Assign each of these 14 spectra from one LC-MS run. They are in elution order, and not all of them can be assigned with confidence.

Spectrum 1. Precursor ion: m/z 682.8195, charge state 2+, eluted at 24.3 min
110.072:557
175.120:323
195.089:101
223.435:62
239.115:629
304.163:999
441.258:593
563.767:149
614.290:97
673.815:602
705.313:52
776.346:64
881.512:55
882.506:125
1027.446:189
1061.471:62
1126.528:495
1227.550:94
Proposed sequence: HTVGGHAASGADER [0.99]
Assigned peaks:
  304.163 y2
  239.115 b2
  673.815 p-H2O++
  110.072 H immonium
  1126.528 y12
  175.120 y1
  1027.446 y11
  563.767 y12++
  195.089 internal GH
  614.290 y13++
  1227.550 y13
  776.346 y8
  1061.471 b12
  705.313 y7

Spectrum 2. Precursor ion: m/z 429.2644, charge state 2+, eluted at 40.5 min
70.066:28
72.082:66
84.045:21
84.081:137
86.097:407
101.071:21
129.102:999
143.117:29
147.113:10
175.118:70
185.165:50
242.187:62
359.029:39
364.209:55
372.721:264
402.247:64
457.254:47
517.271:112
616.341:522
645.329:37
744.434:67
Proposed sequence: IKVDQVR [0.90]; LKVDQVR [0.05]
I/L variants: identical fragment masses.
Assigned peaks, assuming the first:
  616.341 y5
  86.097 L/I immonium
  372.721 y6++
  84.081 K-NH3 immonium
  517.271 y4
  175.118 y1
  744.434 y6
  72.082 V immonium
  402.247 y3
  242.187 b2
  364.209 y6-NH3++
  84.045 Q-NH3 immonium
  101.071 Q immonium

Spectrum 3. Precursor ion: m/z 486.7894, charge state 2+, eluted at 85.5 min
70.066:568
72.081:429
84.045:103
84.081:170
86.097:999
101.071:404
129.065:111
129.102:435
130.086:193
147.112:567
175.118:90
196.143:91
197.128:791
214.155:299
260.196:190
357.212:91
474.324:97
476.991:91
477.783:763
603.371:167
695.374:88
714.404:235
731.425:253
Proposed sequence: QIQETLIK [0.99]
Assigned peaks:
  86.097 L/I immonium
  477.783 p-H2O++
  147.112 y1
  129.102 y1-H2O
  101.071 a1
  214.155 a2
  731.425 y6
  714.404 y6-NH3
  130.086 y1-NH3
  260.196 y2
  84.081 K-NH3 immonium
  603.371 y5
  84.045 E-H2O immonium
  474.324 y4
  357.212 y6-H2O++
  695.374 b6-H2O

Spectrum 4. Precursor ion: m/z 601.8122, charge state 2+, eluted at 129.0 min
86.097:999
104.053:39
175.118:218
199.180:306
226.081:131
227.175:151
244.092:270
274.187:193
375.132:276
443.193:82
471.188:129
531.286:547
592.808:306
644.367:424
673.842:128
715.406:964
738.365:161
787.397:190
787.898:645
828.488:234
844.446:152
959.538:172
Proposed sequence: QDMIALGAEVR [0.99]
Assigned peaks:
  86.097 L/I immonium
  715.406 y7
  531.286 y5
  644.367 y6
  592.808 p-H2O++
  375.132 b3
  244.092 b2
  828.488 y8
  175.118 y1
  274.187 y2
  959.538 y9
  226.081 b2-H2O
  471.188 b4-NH3
  104.053 M immonium

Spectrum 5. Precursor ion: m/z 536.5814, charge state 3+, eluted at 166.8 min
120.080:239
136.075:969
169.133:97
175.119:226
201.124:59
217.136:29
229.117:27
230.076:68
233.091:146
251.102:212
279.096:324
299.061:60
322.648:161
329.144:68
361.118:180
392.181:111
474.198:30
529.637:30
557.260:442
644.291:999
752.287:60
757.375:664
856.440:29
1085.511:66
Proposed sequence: YDLMNDVLSGGMHR [0.99]
Assigned peaks:
  644.291 y6
  136.075 Y immonium
  757.375 y7
  557.260 y5
  279.096 b2
  175.119 y1
  251.102 a2
  361.118 internal MND
  322.648 y6++
  392.181 b3
  329.144 internal NDV
  230.076 internal ND
  1085.511 y10
  752.287 b6
  201.124 internal LS
  474.198 internal DLMN
  856.440 y8
  229.117 internal DL

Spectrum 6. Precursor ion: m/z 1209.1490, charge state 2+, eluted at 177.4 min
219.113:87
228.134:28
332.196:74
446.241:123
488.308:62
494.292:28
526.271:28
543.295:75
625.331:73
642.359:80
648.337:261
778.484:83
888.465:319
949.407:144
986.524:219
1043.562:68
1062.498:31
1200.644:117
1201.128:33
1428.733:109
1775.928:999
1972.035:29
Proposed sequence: AFINPVPHLSYVEGDKGVSFLK [0.90]
Assigned peaks:
  1775.928 y16
  888.465 y16++
  986.524 y18++
  446.241 b4
  1200.644 p-NH3++
  1428.733 y13
  219.113 b2
  778.484 y7
  642.359 b6
  543.295 b5
  332.196 b3
  625.331 b6-NH3
  1043.562 y19++
  1972.035 y18
  526.271 b5-NH3
  494.292 y4
  228.134 internal IN

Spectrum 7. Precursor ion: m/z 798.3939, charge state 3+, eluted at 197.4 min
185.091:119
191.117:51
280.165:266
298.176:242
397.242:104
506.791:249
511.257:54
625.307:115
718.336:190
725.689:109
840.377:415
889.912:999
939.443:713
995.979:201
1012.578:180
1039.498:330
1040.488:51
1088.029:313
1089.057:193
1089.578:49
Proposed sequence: FAPSLVVEDADIDEGLDRFER [0.90]
Assigned peaks:
  889.912 y15++
  939.443 y16++
  840.377 y14++
  1039.498 y18++
  1088.029 y19++
  280.165 internal PSL-H2O
  298.176 internal PSL
  995.979 y17++
  718.336 y12++
  185.091 internal PS
  625.307 y10++
  725.689 y19+++
  397.242 internal PSLV
  511.257 y8++
  191.117 a2

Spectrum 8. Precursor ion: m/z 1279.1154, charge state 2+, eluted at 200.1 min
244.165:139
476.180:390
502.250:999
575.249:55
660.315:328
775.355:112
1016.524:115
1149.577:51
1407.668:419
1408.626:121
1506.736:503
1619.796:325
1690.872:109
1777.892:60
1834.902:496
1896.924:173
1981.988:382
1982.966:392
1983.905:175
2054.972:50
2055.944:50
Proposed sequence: VC[+57.0215]SEVFGSAIVEFDKIDSAPEEK isolated at M+1 [0.90]
Assigned peaks:
  502.250 y4
  1506.736 y13
  1834.902 y17
  1407.668 y12
  476.180 b4
  1981.988 y18
  660.315 y6
  1619.796 y14
  1983.905 b18
  1896.924 b17
  1016.524 y9
  775.355 y7
  1690.872 y15
  1777.892 y16
  575.249 b5
  1149.577 b11
  2054.972 b19

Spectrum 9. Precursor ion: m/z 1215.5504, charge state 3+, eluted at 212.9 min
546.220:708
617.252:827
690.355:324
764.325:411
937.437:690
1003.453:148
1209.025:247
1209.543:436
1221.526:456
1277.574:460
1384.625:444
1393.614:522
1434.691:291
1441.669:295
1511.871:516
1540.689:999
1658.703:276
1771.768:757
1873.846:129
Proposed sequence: [-17.0265]-QYGVDAFIDVHGDEEIPHVFTAAC[+57.0215]EGNPGYTPR [0.90]
Assigned peaks:
  1540.689 y14
  617.252 b6
  1771.768 b16
  546.220 b5
  937.437 y17++
  1393.614 y13
  1277.574 y23++
  1221.526 y11
  1384.625 y25++
  1209.543 p-H2O+++
  764.325 b7
  690.355 y6
  1658.703 b15
  1209.025 y22++
  1003.453 b18++
  1873.846 y17

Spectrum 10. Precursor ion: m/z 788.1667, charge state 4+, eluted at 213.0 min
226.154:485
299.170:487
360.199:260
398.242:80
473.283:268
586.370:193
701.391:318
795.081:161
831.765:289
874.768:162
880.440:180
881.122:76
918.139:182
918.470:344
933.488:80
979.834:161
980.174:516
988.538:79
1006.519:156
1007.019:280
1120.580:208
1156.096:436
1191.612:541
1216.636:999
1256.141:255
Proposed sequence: VLGQLEQAADLFSHAQPKPMTSVDILAGGR [0.90]
Assigned peaks:
  1216.636 y12
  1191.612 y23++
  980.174 y28+++ isotope
  299.170 internal LGQ
  226.154 internal PK
  1156.096 y22++
  918.470 y26+++ isotope
  701.391 y7
  1007.019 b19-H2O++
  473.283 y5
  360.199 y4
  1120.580 y21++
  586.370 y6
  918.139 y26+++
  880.440 y25+++
  979.834 y28+++
  1006.519 y19++
  398.242 b4
  988.538 y10

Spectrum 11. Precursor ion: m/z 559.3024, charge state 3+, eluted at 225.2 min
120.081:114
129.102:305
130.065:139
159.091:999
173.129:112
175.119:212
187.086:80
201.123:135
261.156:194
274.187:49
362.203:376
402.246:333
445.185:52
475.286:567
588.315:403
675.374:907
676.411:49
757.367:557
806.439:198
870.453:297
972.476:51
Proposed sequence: AKVDIDDLMSILTNK [0.90]
Assigned peaks:
  475.286 y4
  757.367 b7
  362.203 y3
  129.102 y1-H2O
  870.453 b8
  806.439 y7
  261.156 y2

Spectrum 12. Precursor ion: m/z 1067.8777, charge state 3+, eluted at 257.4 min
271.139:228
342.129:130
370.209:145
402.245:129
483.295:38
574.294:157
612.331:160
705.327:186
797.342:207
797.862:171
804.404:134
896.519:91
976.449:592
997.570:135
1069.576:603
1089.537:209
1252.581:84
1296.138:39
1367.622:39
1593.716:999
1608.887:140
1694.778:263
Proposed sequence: GGGVVLEPIMKVEVVTPEDYLGDVMGDLNR [0.90]
Assigned peaks:
  1593.716 y14
  976.449 y9
  1694.778 y15
  271.139 b4
  1089.537 y10
  705.327 y6
  612.331 b7
  574.294 y5
  370.209 b5
  1608.887 b16
  804.404 y7
  342.129 internal PED
  402.245 y3
  1252.581 y11
  1367.622 y12
  483.295 b6

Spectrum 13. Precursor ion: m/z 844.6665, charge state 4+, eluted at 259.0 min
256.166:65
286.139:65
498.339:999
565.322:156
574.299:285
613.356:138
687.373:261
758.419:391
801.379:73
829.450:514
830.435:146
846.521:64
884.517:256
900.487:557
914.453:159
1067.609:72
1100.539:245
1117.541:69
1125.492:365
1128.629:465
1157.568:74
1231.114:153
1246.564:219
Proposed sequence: VSIDQSLMSTDEDDKEVLEDLIAAALNDAVR [0.60]
Assigned peaks:
  900.487 y9
  829.450 y8
  758.419 y7
  1125.492 b20++
  574.299 y5
  687.373 y6
  1157.568 y21++
  256.166 internal IAA
  286.139 internal DAV

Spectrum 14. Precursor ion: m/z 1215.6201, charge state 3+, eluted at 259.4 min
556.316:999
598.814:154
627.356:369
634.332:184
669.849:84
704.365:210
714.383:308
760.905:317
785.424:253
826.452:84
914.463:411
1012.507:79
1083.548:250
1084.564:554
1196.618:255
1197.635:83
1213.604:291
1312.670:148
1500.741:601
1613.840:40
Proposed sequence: LPGADANPYLAIAASLLC[+57.0215]GYIGMVEGIEASAPVQGR [0.90]
Assigned peaks:
  556.316 y5
  1500.741 y15
  1084.564 y11
  914.463 y9
  627.356 y6
  714.383 y7
  1213.604 y12
  1196.618 b12
  785.424 y8
  1083.548 b11
  1312.670 y13
  1012.507 b10
  1613.840 y16

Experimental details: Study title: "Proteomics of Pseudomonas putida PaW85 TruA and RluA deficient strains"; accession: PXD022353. The sample derives from Pseudomonas putida KT2440. Sample conditions: strain: PaW85 (KT2440 isogenic); material: whole cells; genotype: wild type; medium: M9 glucose + casamino acids; time: mid-log phase. Proteolysis: trypsin. Mass spectrometer used: LTQ Orbitrap XL.